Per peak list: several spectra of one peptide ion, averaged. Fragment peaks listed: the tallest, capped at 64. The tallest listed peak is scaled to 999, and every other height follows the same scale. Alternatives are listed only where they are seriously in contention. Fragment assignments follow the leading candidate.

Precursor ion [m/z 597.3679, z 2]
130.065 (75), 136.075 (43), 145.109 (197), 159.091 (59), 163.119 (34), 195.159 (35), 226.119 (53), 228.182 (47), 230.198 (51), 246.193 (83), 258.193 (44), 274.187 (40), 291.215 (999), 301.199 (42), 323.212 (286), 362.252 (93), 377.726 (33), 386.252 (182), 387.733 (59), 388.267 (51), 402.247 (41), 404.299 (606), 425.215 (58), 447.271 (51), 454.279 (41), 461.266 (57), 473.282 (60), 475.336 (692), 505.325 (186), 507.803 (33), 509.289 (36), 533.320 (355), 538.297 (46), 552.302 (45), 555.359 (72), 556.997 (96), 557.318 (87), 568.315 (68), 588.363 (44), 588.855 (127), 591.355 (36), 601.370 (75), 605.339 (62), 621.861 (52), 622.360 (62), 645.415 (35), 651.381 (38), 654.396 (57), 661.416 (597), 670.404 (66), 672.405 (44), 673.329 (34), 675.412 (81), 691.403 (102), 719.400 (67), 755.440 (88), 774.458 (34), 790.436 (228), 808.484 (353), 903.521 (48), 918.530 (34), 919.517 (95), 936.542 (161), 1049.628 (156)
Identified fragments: 291.215 y1; 404.299 y2; 475.336 y3; 661.416 y4; 808.484 y5; 936.542 y6; 258.193 b1; 386.252 b2; 533.320 b3; 719.400 b4; 790.436 b5; 903.521 b6; 274.187 y1-NH3; 919.517 y6-NH3; 230.198 a1; 505.325 a3; 691.403 a4; 588.363 precursor-H2O^2; 588.855 precursor-NH3^2; 159.091 imm W; 145.109 whole tag
Peptide matches:
* [+144.1021]-LQFWAIK[+144.1021] (firm)
Calculated monoisotopic mass: 1192.7212 Da; Bonds covered: 6 of 6; Residues whose order the peaks leave open: none

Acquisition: The sample is from Plasmodium falciparum. Precursor fragmentation: HCD.